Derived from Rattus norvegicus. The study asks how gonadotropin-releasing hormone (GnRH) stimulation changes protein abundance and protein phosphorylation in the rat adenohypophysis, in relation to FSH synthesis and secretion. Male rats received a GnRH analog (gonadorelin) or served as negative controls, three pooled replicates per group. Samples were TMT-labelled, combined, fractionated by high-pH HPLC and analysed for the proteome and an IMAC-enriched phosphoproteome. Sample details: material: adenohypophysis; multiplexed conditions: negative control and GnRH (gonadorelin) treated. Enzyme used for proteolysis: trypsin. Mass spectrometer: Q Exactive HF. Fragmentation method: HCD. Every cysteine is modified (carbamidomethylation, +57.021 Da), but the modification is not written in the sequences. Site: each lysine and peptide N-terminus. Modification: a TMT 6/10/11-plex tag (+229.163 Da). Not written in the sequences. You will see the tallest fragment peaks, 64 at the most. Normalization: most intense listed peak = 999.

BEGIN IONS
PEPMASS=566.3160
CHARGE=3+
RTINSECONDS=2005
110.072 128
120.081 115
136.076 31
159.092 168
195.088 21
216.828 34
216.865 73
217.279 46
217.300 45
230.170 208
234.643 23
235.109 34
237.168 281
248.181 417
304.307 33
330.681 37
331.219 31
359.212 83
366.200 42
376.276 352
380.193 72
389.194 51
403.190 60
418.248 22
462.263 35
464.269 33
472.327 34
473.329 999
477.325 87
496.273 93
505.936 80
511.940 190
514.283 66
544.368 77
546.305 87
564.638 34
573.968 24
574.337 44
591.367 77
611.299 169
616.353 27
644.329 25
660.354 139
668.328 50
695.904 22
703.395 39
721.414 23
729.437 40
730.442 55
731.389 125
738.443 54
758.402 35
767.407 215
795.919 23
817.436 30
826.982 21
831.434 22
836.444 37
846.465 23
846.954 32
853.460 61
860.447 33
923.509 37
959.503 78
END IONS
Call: TSQNALDFNTK
Chance of being right: 99%
Next best: none in contention
Elemental formula: C68[13C]8H123N17[15N]2O24
Calculated mass: 1695.9197 Da
Precursor mass error: +3.8 ppm
Bonds covered: 10 of 10
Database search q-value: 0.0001
Organism: Rattus norvegicus
Precursor neutral mass: 1695.926 Da
Order not fixed by the main ion series: none
Marked peaks: 376.276 [y1] | 230.170 [tag ion] | 660.354 [b4] | 731.389 [b5] | 120.081 [Imm-F] | 546.305 [b3] | 477.325 [y2] | 959.503 [b7] | 591.367 [y3] | 853.460 [y5] | 738.443 [y4] | 574.337 [y3-17] | 703.395 [a5] | 836.444 [y5-17] | 331.219 [b1] | 721.414 [y4-17] | 418.248 [b2]